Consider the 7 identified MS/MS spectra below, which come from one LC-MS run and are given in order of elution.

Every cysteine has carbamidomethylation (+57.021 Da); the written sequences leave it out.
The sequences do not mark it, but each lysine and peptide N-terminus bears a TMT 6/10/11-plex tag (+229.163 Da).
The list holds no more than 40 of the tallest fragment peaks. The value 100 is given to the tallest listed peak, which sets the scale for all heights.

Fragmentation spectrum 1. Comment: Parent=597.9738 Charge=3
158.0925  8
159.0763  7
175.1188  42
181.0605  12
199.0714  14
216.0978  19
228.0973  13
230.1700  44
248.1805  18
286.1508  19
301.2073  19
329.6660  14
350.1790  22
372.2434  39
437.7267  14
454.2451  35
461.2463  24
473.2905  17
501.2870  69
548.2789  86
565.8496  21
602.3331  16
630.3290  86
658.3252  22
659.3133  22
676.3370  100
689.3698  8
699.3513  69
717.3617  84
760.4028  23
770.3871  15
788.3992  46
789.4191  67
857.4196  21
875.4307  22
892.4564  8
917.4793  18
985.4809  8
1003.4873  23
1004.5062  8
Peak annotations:
158.09: y_1-NH3
159.08: internal SA
175.12: y_1
216.10: internal SQ
230.17: tag ion
286.15: y_2-NH3
301.21: b_1
329.67: y_6-H2O(2+)
372.24: b_2
461.25: y_4
473.29: a_3
501.29: b_3
548.28: y_5
602.33: a_4
630.33: b_4
658.33: y_6-H2O
659.31: y_6-NH3
676.34: y_6
689.37: a_5
699.35: b_5-H2O
717.36: b_5
760.40: a_6
770.39: b_6-H2O
788.40: b_6
789.42: y_7
857.42: b_7-H2O
875.43: b_7
917.48: y_8
985.48: b_8-H2O
1003.49: b_8
1004.51: y_9
Best hit: AAEESASQIQSSAQR (prob. 0.99)
Theoretical neutral mass: 1790.8962 Da

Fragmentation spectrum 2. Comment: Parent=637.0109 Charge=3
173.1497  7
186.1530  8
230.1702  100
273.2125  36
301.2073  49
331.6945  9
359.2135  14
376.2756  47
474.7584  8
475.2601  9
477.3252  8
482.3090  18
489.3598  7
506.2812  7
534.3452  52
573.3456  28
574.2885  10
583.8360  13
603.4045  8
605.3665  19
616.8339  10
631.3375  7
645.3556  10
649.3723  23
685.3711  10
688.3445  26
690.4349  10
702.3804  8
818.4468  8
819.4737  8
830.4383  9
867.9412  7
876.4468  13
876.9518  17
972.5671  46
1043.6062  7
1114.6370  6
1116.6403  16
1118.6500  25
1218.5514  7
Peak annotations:
230.17: tag ion
331.69: b_3(2+)
359.21: b_1
376.28: y_1
477.33: y_2
506.28: b_2
534.35: y_3
574.29: b_8(2+)
631.34: precursor-NH3(3+)
645.36: b_3-NH3
649.37: y_4
688.34: b_10(2+)
702.38: y_11(2+)
819.47: y_6
830.44: b_5-NH3
Best hit: EFRGQENGLDGTK (prob. 0.99)
Theoretical neutral mass: 1908.0107 Da

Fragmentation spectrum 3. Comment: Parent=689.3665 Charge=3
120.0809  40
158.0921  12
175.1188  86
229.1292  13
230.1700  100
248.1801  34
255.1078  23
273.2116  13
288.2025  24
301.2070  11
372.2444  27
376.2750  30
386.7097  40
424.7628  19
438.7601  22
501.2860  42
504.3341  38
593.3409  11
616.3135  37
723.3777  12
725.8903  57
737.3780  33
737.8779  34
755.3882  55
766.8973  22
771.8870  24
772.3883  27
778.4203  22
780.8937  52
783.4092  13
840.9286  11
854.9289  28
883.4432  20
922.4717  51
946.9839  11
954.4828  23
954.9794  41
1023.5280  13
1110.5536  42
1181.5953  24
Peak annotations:
120.08: imm(F)
158.09: y_1-NH3
175.12: y_1
229.13: y_2-NH3
230.17: tag ion
273.21: a_1
301.21: b_1
372.24: b_2
386.71: b_5(2+)
501.29: b_3
593.34: y_5
616.31: b_4
725.89: y_14(2+)
737.38: b_13(2+)
737.88: b_13(2+) isotope
755.39: b_5-NH3
771.89: b_14-H2O(2+)
772.39: b_14-H2O(2+) isotope
778.42: y_7
780.89: b_14(2+)
783.41: y_15(2+)
883.44: y_17(2+)
922.47: y_9
1023.53: y_10
1110.55: y_11
1181.60: y_12
Best hit: AAEDRLASTGSGQSFLAR (prob. 0.99)
Theoretical neutral mass: 2065.0755 Da

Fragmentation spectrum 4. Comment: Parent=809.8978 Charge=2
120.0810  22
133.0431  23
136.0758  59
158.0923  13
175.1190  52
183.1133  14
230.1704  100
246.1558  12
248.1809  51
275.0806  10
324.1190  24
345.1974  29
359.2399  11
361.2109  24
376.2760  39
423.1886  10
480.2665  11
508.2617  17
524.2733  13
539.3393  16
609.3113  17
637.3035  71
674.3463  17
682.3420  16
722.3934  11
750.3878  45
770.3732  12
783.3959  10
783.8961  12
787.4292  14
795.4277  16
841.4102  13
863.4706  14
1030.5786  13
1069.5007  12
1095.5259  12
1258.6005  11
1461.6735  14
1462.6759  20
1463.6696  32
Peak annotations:
120.08: imm(F)
133.04: imm(C(cam))
136.08: imm(Y)
158.09: y_1-NH3
175.12: y_1
230.17: tag ion
361.21: b_1
524.27: b_2
682.34: b_4
795.43: b_5
1069.50: b_7
1095.53: y_9
1258.60: y_10
Best hit: MYTGLCNFVER (prob. 0.99)
Theoretical neutral mass: 1617.7846 Da

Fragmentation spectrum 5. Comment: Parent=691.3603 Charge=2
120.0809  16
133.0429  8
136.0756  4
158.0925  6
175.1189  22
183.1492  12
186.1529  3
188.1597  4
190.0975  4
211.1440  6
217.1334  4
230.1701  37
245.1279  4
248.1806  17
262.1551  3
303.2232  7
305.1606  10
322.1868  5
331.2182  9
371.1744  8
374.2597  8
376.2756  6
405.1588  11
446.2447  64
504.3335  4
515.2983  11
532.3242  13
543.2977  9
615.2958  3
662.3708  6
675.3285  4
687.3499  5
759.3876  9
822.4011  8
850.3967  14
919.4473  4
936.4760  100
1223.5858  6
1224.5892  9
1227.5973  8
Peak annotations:
120.08: imm(F)
133.04: imm(C(cam))
158.09: y_1-NH3
175.12: y_1
183.15: internal PI-CO
211.14: internal PI
217.13: internal PF-CO
230.17: tag ion
245.13: internal PF
303.22: a_1
305.16: y_2-NH3
322.19: y_2
331.22: b_1
371.17: internal CPI
405.16: internal PFC
446.24: b_2
515.30: a_3
532.32: y_4
543.30: b_3
615.30: internal PFCPI
675.33: y_5-NH3
822.40: y_6-NH3
850.40: b_5
919.45: y_7-NH3
936.48: y_7
Best hit: TDPFCPIFR (prob. 0.99)
Theoretical neutral mass: 1380.7063 Da

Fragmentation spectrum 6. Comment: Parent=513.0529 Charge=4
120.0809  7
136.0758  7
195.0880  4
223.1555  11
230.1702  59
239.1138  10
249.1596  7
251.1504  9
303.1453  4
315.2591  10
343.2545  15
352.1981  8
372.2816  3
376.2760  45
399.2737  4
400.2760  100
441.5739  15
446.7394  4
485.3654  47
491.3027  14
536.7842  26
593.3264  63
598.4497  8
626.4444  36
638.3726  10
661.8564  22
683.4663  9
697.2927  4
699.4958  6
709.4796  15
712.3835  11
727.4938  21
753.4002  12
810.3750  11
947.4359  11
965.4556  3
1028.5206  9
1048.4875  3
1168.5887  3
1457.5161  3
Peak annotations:
120.08: imm(F)
136.08: imm(Y)
223.16: internal HL-CO
230.17: tag ion
239.11: internal TH
251.15: internal HL
315.26: a_1
343.25: b_1
352.20: internal LTH
372.28: a_2
376.28: y_1
400.28: b_2
441.57: y_8(3+)
446.74: y_5-NH3(2+)
485.37: a_3
491.30: y_2
536.78: y_6(2+)
593.33: y_7(2+)
598.45: a_4
626.44: b_4
638.37: y_3
661.86: y_8(2+)
699.50: a_5
709.48: b_5-H2O
712.38: y_9(2+)
727.49: b_5
753.40: y_4
Best hit: LGILTHLYRDFDK (prob. 0.99)
Theoretical neutral mass: 2048.1824 Da

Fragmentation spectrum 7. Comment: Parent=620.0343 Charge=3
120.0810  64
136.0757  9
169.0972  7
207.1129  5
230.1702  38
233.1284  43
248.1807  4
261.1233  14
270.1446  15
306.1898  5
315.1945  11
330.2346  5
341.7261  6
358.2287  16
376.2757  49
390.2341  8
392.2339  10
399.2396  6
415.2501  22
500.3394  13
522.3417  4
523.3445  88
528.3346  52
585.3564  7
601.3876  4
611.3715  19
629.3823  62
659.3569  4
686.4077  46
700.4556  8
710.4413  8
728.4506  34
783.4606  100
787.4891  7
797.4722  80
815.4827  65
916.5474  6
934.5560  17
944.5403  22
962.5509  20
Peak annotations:
120.08: imm(F)
136.08: imm(Y)
230.17: tag ion
233.13: internal PY-CO
261.12: internal PY
330.23: a_1
358.23: b_1
376.28: y_1
392.23: y_4(2+)
415.25: b_2
500.34: a_3
523.34: y_2
528.33: b_3
601.39: a_4
611.37: b_4-H2O
629.38: b_4
686.41: y_3
700.46: a_5
710.44: b_5-H2O
728.45: b_5
783.46: y_4
787.49: a_6
797.47: b_6-H2O
815.48: b_6
934.56: a_7
944.54: b_7-H2O
962.55: b_7
Best hit: QGLTVSFIPYFK (prob. 0.99)
Theoretical neutral mass: 1857.0806 Da

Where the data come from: Sample: Homo sapiens. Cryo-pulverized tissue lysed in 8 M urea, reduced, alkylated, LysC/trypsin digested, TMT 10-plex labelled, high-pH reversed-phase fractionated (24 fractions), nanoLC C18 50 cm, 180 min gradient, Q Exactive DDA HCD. Recorded for this sample: material: lung tissue; clinical group: never-smoker lung adenocarcinoma without EGFR or ALK alteration; extract: tryptic peptides, high-pH reversed-phase fraction, global proteome; fraction: 5. The protease here was trypsin. Recorded with HCD fragmentation (instrument: Q Exactive).